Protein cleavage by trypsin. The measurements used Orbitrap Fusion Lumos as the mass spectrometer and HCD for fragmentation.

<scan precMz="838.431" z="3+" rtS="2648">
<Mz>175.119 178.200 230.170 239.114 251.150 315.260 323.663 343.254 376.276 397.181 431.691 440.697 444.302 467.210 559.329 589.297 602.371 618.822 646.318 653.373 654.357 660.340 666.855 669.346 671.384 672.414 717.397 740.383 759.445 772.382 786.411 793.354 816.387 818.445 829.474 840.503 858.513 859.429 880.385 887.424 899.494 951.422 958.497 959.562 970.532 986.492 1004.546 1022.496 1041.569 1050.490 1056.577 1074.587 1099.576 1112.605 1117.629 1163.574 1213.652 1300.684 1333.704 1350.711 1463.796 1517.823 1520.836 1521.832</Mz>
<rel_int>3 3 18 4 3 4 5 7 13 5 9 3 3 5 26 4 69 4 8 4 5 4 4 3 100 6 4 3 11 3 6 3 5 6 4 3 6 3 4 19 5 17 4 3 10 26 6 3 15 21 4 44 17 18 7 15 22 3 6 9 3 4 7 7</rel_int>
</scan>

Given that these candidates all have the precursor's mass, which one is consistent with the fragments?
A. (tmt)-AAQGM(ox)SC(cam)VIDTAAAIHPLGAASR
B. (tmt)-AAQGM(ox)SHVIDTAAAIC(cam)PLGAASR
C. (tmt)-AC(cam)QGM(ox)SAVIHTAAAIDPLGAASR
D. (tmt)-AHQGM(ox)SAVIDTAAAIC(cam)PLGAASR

Final answer: C, (tmt)-AC(cam)QGM(ox)SAVIHTAAAIDPLGAASR.

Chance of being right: 99%
Labelled peaks: 175.119 -> y1 | 671.384 -> y7 | 786.411 -> y8 | 899.494 -> y9 | 970.532 -> y10 | 1041.569 -> y11 | 1112.605 -> y12 | 1213.652 -> y13 | 1350.711 -> y14 | 1463.796 -> y15 | 589.297 -> b3 | 646.318 -> b4 | 793.354 -> b5 | 880.385 -> b6 | 951.422 -> b7 | 1050.490 -> b8 | 1163.574 -> b9 | 772.382 -> b13²⁺ | 653.373 -> y7-H2O | 654.357 -> y7-NH3 | 666.855 -> y14-H2O²⁺ | 816.387 -> b6-CH4SO | 887.424 -> b7-CH4SO | 986.492 -> b8-CH4SO | 1099.576 -> b9-CH4SO | 1022.496 -> a8 | 239.114 -> internal HT | 251.150 -> internal IH | 230.170 -> whole tag